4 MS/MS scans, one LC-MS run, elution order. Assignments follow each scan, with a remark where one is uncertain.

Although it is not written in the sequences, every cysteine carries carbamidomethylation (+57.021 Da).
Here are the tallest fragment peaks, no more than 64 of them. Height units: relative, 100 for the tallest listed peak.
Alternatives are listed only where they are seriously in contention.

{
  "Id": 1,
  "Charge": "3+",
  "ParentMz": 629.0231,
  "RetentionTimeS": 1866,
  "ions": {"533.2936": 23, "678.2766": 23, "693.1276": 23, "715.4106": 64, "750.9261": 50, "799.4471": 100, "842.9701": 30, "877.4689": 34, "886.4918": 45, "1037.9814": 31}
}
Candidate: LSSPATLNSRVATVSLP(+15.99)R
P(correct): 0.30
Explained peaks: 715.4106 y13^2, 750.9261 y14^2, 842.9701 y16^2, 886.4918 y17^2, 799.4471 b16^2, 877.4689 y17-H2O^2

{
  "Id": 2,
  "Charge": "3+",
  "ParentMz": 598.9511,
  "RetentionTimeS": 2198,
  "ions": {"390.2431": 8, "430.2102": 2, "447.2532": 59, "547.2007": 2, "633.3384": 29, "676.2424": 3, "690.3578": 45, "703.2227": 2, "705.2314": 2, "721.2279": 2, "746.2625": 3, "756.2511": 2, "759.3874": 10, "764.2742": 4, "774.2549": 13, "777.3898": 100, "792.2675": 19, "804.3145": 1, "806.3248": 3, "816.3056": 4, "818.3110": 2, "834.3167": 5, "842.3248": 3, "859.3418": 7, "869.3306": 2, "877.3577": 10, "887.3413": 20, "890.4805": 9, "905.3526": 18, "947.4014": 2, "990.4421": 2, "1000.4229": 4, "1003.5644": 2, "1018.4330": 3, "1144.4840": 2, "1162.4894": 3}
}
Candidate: SSQSDDN(+0.98)GLISNCKLR
P(correct): 0.35
Explained peaks: 690.3578 y5, 777.3898 y6, 890.4805 y7, 1003.5644 y8, 792.2675 b8, 905.3526 b9, 1018.4330 b10, 759.3874 y6-H2O, 774.2549 b8-H2O, 887.3413 b9-H2O, 1000.4229 b10-H2O

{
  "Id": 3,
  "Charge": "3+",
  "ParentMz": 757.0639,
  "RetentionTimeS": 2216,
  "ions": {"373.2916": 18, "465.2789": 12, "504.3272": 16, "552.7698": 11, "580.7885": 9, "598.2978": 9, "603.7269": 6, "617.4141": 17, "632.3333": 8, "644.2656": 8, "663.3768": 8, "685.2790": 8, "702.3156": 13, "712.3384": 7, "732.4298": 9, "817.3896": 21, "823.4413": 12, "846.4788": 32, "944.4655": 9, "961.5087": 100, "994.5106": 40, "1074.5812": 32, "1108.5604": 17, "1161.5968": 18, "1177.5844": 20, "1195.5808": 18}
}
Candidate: IITHPNFNGNSLDNDIMLIK
P(correct): 0.75
Explained peaks: 504.3272 y4, 617.4141 y5, 732.4298 y6, 846.4788 y7, 961.5087 y8, 1074.5812 y9, 1161.5968 y10, 465.2789 b4, 823.4413 b7, 994.5106 b9, 1108.5604 b10, 1195.5808 b11, 598.2978 b11^2, 712.3384 b13^2, 944.4655 y8-NH3, 1177.5844 b11-H2O

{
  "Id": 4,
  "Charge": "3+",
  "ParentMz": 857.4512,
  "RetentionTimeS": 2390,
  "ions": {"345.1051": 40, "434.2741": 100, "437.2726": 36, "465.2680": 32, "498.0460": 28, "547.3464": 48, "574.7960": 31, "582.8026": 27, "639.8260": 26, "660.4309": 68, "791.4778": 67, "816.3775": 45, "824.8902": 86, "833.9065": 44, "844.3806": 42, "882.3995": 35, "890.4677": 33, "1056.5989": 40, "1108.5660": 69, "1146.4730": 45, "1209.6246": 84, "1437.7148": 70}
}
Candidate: IITHPNFNGNTLDNDIMLIKLSS
P(correct): 0.90
Modified residues: none
Chemical formula: C113H184N30O36S
Calculated monoisotopic mass: 2569.3210 Da
Precursor mass error: +4.2 ppm
Explained intensity: 62%
Explained peaks: 434.2741 y4, 547.3464 y5, 660.4309 y6, 791.4778 y7, 1108.5660 b10, 1209.6246 b11, 1437.7148 b13, 833.9065 b15^2, 824.8902 b15-H2O^2, 345.1051 internal DND

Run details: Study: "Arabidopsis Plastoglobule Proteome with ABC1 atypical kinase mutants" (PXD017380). The origin of the sample is Arabidopsis thaliana. Sample details: strain: Col-0; time: 2.5 weeks growth; medium: soil, 16 hour photoperiod. Proteolytic enzyme: trypsin. The data come from Q Exactive.